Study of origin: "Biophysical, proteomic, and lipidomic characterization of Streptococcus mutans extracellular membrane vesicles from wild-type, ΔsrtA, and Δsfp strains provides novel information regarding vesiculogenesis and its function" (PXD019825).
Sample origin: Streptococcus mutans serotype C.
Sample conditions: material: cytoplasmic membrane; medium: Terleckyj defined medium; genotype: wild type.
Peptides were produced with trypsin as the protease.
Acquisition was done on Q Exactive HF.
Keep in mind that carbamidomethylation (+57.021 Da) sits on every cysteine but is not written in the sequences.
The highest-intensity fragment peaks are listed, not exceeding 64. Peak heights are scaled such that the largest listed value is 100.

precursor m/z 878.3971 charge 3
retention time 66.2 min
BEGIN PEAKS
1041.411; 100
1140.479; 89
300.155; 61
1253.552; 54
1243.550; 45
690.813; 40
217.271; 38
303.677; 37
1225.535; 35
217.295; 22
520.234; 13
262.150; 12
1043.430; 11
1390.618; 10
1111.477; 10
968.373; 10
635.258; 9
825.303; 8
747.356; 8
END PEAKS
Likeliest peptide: AIDITNHEDSFHLVYNEDEESR
Chance of being right: 90%
Modified residues: none
Explained intensity: 78%
Backbone bonds with an ion: 8 of 21
From protein: ATP-dependent helicase/deoxyribonuclease subunit B (rexB, Q8DT75)
Residues: 810-831
Organism: Streptococcus mutans
Order taken from the database: A1-D3, I4-F11, Y15-E17, S21-R22
Fragment annotation: y(2)+ (262.150); b(3)+ (300.155); y(4)+ (520.234); y(5)+ (635.258); b(12)++ (690.813); b(13)++ (747.356); y(8)+ (1041.411); y(9)+ (1140.479); b(11)-H2O+ (1225.535); b(11)+ (1243.550); y(10)+ (1253.552); y(11)+ (1390.618)